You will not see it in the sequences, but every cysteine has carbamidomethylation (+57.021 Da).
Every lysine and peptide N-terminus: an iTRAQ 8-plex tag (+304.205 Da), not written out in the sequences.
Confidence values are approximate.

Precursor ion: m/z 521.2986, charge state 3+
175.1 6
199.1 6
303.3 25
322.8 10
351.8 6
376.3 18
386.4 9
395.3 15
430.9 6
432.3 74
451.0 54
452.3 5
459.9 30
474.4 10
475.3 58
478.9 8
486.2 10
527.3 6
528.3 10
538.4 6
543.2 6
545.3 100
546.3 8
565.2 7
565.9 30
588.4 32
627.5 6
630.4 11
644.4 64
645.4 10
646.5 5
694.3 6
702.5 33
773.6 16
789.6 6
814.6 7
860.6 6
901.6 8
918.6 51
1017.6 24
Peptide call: AVLNSEVLEQR (confidence 0.99)
Calculated mass: 1560.8778 Da
Bonds covered: 10 of 10
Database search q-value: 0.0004
Neutral mass: 1560.874 Da
Residues the ladder does not order: none
Identified fragments:
y4	545.3
y3	432.3
y5	644.4
b2	475.3
b6-18^2	451.0
b6	918.6
b4	702.5
b3	588.4
b6^2	459.9
b8^2	565.9
y2	303.3
b7	1017.6
b1	376.3
y6	773.6
b5^2	395.3
b9^2	630.4
y4-17	528.3
y5 M+1	645.4
y5^2	322.8
b5-18^2	386.4
y8-18^2	478.9
b6-17	901.6
y4 M+1	546.3
y5-17	627.5
y7^2	430.9
y4-18	527.3
y1	175.1
y7	860.6
b10^2	694.3
b5	789.6

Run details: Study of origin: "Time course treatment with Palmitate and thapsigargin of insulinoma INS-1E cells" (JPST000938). The sample derives from Rattus rattus. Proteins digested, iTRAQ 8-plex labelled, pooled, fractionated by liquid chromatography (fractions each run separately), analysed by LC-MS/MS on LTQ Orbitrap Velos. Experimental condition: material: INS-1E insulinoma cells; strain: INS-1E. The sample was digested using trypsin. How were the spectra acquired? On LTQ Orbitrap Velos, using CID. The fragment scans are low resolution (about ±0.5 m/z).